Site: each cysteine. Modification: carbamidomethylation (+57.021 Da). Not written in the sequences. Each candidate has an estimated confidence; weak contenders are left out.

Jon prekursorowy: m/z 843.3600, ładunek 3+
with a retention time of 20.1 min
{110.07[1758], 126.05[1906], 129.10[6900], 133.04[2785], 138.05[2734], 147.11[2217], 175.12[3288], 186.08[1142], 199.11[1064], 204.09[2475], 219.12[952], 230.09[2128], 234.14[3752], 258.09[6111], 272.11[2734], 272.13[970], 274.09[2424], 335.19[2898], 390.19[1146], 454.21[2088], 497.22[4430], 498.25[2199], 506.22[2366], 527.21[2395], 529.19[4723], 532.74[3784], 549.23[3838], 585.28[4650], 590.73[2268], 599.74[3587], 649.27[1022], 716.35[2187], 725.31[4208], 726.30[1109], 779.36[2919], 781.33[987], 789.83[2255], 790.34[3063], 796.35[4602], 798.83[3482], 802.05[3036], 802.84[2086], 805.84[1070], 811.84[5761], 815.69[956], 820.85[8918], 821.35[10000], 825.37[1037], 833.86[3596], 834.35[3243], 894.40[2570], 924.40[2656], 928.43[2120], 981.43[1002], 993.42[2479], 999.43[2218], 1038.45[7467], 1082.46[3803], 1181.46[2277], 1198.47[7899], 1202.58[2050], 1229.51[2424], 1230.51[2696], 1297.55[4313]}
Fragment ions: y1 (147.11), y2 (234.14), y3 (335.19), y4 (498.25), y5 (585.28), y7 (779.36), y7 2+ (390.19), y8 (894.40), y9 (981.43), y10 (1038.45), y11 (1198.47), y11 2+ (599.74), y12 (1297.55), y12 2+ (649.27), y1-H2O (129.10), y11-NH3 (1181.46), y11-H2O 2+ (590.73), b2-NH3 (272.11), b4-NH3 (529.19), b6-NH3 (725.31), b7-NH3 (796.35), b8-H2O (924.40), b9-H2O 2+ (506.22), b10-H2O (1082.46), a1 (133.04), int(PC-CO) (230.09), int(PC) (258.09), int(PCPV) (454.21), Imm-H (110.07)
Proposed sequence: CKPCPVAQ[+0.9840]SAMVCGSDGHSYTSK, very likely; else CKPCPVAQSAMVCGSDGHSYTSK isolated at M+1, long shot
Modifications: deamidation on Q8
Calculated mass: 2527.0600 Da
Protein: Testican-1 (SPOCK1, Q08629)
Location: 136-158
Protein's organism: Homo sapiens
Neutral mass: 2527.058 Da
Order taken from the database: C1-M11, G17-H18

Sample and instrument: Sample origin: Homo sapiens. Sample details: material: urine; clinical group: healthy; extract: protein fraction (ultrafiltration retentate, digested); fraction: fraction 6; method: LC-MS/MS, Q Exactive. Fragmentation | HCD.